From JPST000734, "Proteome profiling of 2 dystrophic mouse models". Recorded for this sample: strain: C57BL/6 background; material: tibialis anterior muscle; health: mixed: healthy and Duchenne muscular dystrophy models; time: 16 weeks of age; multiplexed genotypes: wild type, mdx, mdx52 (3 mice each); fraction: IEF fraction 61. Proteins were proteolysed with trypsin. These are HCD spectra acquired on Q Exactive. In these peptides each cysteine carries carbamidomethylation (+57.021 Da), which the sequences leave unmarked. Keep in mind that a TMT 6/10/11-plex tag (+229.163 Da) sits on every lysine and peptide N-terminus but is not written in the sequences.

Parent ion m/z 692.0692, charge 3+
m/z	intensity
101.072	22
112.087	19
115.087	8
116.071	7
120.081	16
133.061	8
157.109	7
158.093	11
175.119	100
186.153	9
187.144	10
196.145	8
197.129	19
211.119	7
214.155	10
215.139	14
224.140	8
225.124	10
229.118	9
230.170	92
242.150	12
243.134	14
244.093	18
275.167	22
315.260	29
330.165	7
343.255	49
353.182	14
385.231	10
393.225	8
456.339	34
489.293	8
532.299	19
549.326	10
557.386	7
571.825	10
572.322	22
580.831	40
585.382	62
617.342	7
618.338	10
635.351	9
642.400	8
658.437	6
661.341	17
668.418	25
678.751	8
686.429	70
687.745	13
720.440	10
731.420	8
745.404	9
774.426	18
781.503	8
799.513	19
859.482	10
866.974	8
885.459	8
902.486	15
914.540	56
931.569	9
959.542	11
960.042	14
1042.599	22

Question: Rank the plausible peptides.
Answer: LLETIDQLQLEFARR - 0.99

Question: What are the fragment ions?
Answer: y1 (175.12) | whole tag (230.17) | b4 (686.43) | b3 (585.38) | b6 (914.54) | b1 (343.26) | y9²⁺ (580.83) | b2 (456.34) | a1 (315.26) | b4-H2O (668.42) | imm Q (101.07) | b7 (1042.60) | y9-NH3²⁺ (572.32) | y4²⁺ (275.17) | internal-TI-H2O (197.13) | b5 (799.51) | y4-NH3 (532.30) | imm R-NH3 (112.09) | internal-DQ (244.09) | y6-NH3 (774.43) | y5-NH3 (661.34) | imm F (120.08) | y7-NH3 (902.49) | internal-TI (215.14) | internal-LE (243.13) | internal-QL (242.15) | y1-NH3 (158.09) | internal-LE-H2O (225.12) | y3-NH3 (385.23) | internal-QL-CO (214.16) | y9-H2O²⁺ (571.83) | internal-TI-CO (187.14) | y4 (549.33) | internal-ID (229.12) | y12²⁺ (745.40) | b5-H2O (781.50) | internal-TID (330.17) | y1-H2O (157.11) | a3 (557.39) | a4 (658.44)

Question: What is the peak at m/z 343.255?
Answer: The peak at m/z 343.255 comes from b1, that is, the first residue (L), charge 1+.

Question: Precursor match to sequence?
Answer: Calculated m/z: 692.0668; error: +3.5 ppm.